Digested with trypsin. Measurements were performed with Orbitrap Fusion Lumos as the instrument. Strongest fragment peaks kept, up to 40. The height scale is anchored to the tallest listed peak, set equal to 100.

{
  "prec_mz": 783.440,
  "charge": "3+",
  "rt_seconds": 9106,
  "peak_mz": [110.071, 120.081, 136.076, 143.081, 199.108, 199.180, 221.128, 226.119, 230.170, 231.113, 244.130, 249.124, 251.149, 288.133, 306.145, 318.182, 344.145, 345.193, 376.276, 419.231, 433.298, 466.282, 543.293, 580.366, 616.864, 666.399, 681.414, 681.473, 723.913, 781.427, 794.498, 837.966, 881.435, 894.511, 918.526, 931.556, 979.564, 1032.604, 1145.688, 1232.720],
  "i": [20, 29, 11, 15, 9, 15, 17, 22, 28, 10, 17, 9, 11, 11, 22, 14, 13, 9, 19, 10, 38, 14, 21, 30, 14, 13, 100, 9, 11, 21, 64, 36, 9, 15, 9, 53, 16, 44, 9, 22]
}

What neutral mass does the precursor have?
It is 2347.298 Da, since (m/z − 1.00728) × 3 gives that value.

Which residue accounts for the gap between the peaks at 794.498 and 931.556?
The gap equals 137.058 and corresponds to histidine (H), which has a residue mass of 137.059.

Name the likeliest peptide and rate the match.
AATFGLILDDVSLTHLTFGK[+229.1629] [almost certain]

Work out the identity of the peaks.
110.071 immonium H, 120.081 immonium F, 143.081 b2, 221.128 TF-CO internal, 226.119 b3-H2O, 230.170 whole tag, 231.113 TF-H2O internal, 244.130 b3, 249.124 TF internal, 251.149 HL internal, 288.133 TFG-H2O internal, 306.145 TFG internal, 318.182 FGL internal, 344.145 LDD internal, 376.276 y1, 419.231 TFGL internal, 433.298 y2, 466.282 y6 2+, 543.293 b6-H2O, 580.366 y3, 616.864 y9 2+, 666.399 y10 2+, 681.414 y4, 723.913 y11 2+, 781.427 y12 2+, 794.498 y5, 837.966 y13 2+, 894.511 y14 2+, 931.556 y6, 979.564 y16 2+, 1032.604 y7, 1145.688 y8, 1232.720 y9

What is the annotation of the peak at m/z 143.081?
m/z 143.081 is labelled b2, which refers to the first 2 residues (AA), charge 1+.

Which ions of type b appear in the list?
b2 and b3.

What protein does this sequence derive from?
Prohibitin (PHB, A8WA76), residues 158 to 177.